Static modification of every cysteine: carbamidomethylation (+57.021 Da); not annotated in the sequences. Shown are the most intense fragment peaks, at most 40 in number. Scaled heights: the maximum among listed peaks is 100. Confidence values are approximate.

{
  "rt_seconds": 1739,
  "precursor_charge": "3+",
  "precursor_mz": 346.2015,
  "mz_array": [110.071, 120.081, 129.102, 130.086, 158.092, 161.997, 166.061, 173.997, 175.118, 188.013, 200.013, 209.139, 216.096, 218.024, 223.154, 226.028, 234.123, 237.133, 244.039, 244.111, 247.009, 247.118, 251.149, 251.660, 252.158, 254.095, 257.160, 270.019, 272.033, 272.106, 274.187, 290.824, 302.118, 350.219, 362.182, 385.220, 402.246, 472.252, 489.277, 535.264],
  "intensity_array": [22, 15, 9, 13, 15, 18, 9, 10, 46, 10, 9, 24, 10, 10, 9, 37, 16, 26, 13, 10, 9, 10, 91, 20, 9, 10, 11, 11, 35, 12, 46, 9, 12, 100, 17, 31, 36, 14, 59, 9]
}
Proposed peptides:
* LHVPTSQVR - very high
Calculated monoisotopic mass: 1035.5825 Da
Share of listed intensity explained: 61%
Observed mass: 1035.583 Da
Assigned peaks:
350.219,b3
251.149,b2
489.277,y4
175.118,y1
274.187,y2
402.246,y3
385.220,y3-NH3
237.133,internal HV
209.139,internal HV-CO
110.071,H immonium
158.092,y1-NH3
472.252,y4-NH3
257.160,y2-NH3
216.096,internal SQ
223.154,a2

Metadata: Sample origin: Mus musculus. Recorded for this sample: material: tibialis anterior muscle (pooled); extract: diGly (K-ε-GG) ubiquitin remnant peptide enrichment. Digestion enzyme: trypsin. Spectra were recorded on Orbitrap Fusion Lumos using HCD fragmentation.